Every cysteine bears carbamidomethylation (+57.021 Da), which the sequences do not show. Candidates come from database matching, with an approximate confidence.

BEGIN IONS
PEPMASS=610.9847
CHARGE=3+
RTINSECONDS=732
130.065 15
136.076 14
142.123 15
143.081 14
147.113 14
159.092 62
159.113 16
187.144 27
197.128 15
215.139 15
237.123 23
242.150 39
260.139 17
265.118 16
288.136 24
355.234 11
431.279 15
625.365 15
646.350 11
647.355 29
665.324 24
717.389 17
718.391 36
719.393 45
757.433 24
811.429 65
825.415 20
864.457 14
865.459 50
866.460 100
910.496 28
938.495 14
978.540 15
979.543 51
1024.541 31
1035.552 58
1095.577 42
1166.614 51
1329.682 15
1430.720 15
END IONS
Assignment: LTWTYAANVGEHDLLK, 99%
Elemental formula: C84H127N21O25; Mass error: +0.6 ppm; Cleavages seen: 11 of 15; Neutral mass: 1829.932 Da
Assignments:
147.113: y1
187.144: y3^2
625.365: y5
811.429: y7
910.496: y8
1024.541: y9
1095.577: y10
1166.614: y11
1329.682: y12
1430.720: y13
215.139: b2
665.324: b5
197.128: b2-H2O
136.076: immonium Y
159.092: immonium W

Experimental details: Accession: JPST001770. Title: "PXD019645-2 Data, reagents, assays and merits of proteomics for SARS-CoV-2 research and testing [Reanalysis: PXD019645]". Peptides were produced with trypsin as the protease. MS used: Orbitrap Fusion Lumos.